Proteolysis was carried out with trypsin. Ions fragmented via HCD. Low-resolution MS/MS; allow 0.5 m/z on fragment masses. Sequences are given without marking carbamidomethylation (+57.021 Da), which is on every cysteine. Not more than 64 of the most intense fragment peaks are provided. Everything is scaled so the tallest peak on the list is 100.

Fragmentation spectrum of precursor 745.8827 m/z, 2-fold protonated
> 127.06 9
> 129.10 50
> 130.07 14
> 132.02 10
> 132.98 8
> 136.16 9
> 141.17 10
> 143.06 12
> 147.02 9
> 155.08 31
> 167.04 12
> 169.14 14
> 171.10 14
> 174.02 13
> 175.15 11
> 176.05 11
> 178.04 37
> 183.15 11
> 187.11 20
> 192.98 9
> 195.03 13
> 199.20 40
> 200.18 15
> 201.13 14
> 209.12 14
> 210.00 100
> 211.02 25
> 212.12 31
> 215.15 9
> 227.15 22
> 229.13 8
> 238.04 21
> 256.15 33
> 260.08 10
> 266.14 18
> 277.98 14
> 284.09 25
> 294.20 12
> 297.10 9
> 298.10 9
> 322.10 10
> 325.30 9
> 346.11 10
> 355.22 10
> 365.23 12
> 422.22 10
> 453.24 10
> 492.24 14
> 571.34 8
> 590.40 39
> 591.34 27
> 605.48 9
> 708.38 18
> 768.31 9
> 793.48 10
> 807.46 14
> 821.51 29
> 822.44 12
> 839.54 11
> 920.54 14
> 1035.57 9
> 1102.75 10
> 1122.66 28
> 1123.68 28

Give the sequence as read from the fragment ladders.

The precursor is at m/z 745.8827, its charge is 2+, and its neutral mass is 1489.751 Da.

y ladder, read from the C-terminal end, beginning with water plus a proton (19.018):
y1 147.02: +128.00 = K/Q
y2 284.09: +137.07 = H
y3 355.22: +71.13 = A
y4 492.24: +137.02 = H
y5 605.48: +113.24 = L/I
y7 807.46: +201.98 = possibly A + M, or D + S, or T + T (order not shown)
y8 920.54: +113.08 = L/I
y9 1035.57: +115.03 = D
y10 1122.66: +87.09 = S
End of the y ladder to MH+: 368.10 = a gap, left open

b series (read from the N-terminus; start 1.007, a proton):
b2 155.08: +154.07 = possibly G + P (order not shown)
b3 256.15: +101.07 = T
b? 571.34: +315.19 = possibly E + W (order not shown)

The complement of y 1122.66 lies 112.96 from b 256.15: L/I

Combined: <gap 154.07>TLSDL<gap 201.98>LHAH(K/Q). These steps give only the mass of each gap. Each L may be isoleucine.

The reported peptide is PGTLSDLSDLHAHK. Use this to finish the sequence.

PG weighs 154.074, for the gap of 154.07.
SD weighs 202.059, for the gap of 201.98.
Calculated mass 1489.753 Da; observed 1489.751 Da.

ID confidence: very strong, 99%
Interpreted peaks: 127.06 -> a2, 129.10 -> y1-H2O, 147.02 -> y1, 155.08 -> b2, 238.04 -> b3-H2O, 256.15 -> b3, 266.14 -> y2-H2O, 284.09 -> y2, 355.22 -> y3, 492.24 -> y4, 571.34 -> b6, 605.48 -> y5, 807.46 -> y7, 920.54 -> y8, 1035.57 -> y9, 1122.66 -> y10